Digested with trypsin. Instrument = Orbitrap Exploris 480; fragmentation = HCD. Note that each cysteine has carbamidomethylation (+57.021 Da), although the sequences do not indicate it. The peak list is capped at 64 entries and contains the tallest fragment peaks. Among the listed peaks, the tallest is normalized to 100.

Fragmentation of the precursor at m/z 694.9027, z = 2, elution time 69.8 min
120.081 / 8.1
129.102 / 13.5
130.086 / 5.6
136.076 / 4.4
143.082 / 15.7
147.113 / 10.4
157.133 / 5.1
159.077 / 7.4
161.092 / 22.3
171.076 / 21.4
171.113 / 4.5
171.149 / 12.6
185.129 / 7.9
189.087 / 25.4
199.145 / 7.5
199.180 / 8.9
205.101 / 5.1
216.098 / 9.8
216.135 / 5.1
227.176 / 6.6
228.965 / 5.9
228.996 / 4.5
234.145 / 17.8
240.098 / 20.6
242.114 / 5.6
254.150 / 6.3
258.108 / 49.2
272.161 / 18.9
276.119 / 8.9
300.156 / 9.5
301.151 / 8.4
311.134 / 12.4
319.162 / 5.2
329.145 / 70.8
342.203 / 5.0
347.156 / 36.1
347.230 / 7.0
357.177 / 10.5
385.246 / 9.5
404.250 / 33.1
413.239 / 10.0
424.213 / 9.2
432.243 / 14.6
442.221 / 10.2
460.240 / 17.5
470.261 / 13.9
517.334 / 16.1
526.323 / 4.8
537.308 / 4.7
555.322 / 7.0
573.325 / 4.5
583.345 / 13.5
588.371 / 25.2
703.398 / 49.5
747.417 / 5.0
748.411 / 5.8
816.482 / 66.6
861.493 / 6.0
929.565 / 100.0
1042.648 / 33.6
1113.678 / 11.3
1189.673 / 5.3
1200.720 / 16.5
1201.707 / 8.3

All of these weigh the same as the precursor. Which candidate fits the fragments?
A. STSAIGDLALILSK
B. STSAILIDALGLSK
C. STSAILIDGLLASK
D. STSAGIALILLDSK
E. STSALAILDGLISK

The peptide is STSAILIDALGLSK (B). Matched ions (b and y): 11 for A, 17 for B, 14 for C, 8 for D and 12 for E.

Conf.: firm
Assigned peaks: 129.102: y1-H2O | 130.086: y1-NH3 | 147.113: y1 | 157.133: internal-AI-CO | 159.077: internal-SA | 161.092: a2 | 171.076: b2-H2O | 171.113: internal-LG | 185.129: internal-AI | 189.087: b2 | 199.180: internal-IL-CO | 216.135: y2-H2O | 227.176: internal-IL | 234.145: y2 | 254.150: internal-SAI-H2O | 258.108: b3-H2O | 272.161: internal-SAI | 276.119: b3 | 300.156: internal-IDA | 319.162: a4 | 329.145: b4-H2O | 342.203: internal-LID | 347.156: b4 | 347.230: y3 | 357.177: internal-DALG | 385.246: internal-SAIL | 404.250: y4 | 413.239: internal-LIDA | 432.243: a5 | 460.240: b5 | 517.334: y5 | 573.325: b6 | 588.371: y6 | 703.398: y7 | 816.482: y8 | 929.565: y9 | 1042.648: y10 | 1113.678: y11 | 1200.720: y12